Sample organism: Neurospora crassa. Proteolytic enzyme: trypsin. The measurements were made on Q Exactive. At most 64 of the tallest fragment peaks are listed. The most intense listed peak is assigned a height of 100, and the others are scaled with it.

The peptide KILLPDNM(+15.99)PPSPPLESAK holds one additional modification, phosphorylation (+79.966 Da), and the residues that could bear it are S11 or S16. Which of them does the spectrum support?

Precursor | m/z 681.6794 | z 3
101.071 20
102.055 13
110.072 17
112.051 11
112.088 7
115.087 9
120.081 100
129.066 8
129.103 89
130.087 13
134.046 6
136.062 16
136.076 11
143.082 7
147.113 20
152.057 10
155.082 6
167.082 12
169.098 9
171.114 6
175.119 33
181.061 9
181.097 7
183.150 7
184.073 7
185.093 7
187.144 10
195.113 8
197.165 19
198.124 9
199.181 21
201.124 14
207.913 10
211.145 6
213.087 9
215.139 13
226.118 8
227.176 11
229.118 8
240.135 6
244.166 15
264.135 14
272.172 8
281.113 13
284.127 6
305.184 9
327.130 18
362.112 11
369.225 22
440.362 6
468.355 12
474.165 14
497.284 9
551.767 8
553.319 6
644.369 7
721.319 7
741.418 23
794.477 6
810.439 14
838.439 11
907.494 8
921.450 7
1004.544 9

Answer: S11 (KILLPDNM(+15.99)PPS(+79.97)PPLESAK). y3 at 305.184, y6 at 644.369 and y7 at 741.418: consistent with S11, not with S16.

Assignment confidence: almost certain
Explained peaks: y1 = 147.113 | y3 = 305.184 | y6 = 644.369 | y7 = 741.418 | y10^2+ = 551.767 | b4 = 468.355 | b7 = 794.477 | y1-18 = 129.103 | y1-17 = 130.087 | y2-17 = 201.124 | y8-98 = 810.439 | y9-98 = 907.494 | y10-98 = 1004.544 | a4 = 440.362 | imm. E = 102.055